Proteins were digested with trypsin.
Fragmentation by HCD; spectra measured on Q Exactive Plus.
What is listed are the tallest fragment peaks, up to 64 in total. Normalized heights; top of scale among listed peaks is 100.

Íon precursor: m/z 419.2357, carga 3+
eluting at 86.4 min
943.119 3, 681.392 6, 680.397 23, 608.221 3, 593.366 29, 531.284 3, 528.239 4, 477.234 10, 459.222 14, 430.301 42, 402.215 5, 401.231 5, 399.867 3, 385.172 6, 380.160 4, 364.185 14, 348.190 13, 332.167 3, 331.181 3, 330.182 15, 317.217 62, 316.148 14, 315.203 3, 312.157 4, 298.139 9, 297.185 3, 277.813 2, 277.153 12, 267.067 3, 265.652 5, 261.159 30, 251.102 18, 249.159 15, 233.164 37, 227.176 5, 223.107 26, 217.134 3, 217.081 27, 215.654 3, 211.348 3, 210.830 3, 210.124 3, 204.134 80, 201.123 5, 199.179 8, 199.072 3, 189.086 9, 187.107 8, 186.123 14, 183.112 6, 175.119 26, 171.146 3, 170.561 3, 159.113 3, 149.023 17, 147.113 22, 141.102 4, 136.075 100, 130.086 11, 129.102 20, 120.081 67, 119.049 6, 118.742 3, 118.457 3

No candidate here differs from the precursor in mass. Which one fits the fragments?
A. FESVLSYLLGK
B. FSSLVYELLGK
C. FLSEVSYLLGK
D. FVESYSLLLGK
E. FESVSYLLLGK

Candidate C: FLSEVSYLLGK.

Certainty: 99%
Fragment annotation: y(1) at 147.11, y(2) at 204.13, y(3) at 317.22, y(3)^2 at 159.11, y(4) at 430.30, y(4)^2 at 215.65, y(5) at 593.37, y(5)^2 at 297.19, y(6) at 680.40, b(2) at 261.16, b(3) at 348.19, b(4) at 477.23, y(1)-H2O at 129.10, y(1)-NH3 at 130.09, y(2)-H2O at 186.12, y(2)-NH3 at 187.11, b(3)-H2O at 330.18, b(4)-H2O at 459.22, a(2) at 233.16, LS-H2O internal at 183.11, SE-CO internal at 189.09, SE-H2O internal at 199.07, LL-CO internal at 199.18, LS internal at 201.12, SE internal at 217.08, SY-CO internal at 223.11, LL internal at 227.18, YL-CO internal at 249.16, SY internal at 251.10, YL internal at 277.15, SEV-H2O internal at 298.14, SEV internal at 316.15, SYL internal at 364.19, F immonium at 120.08, Y immonium at 136.08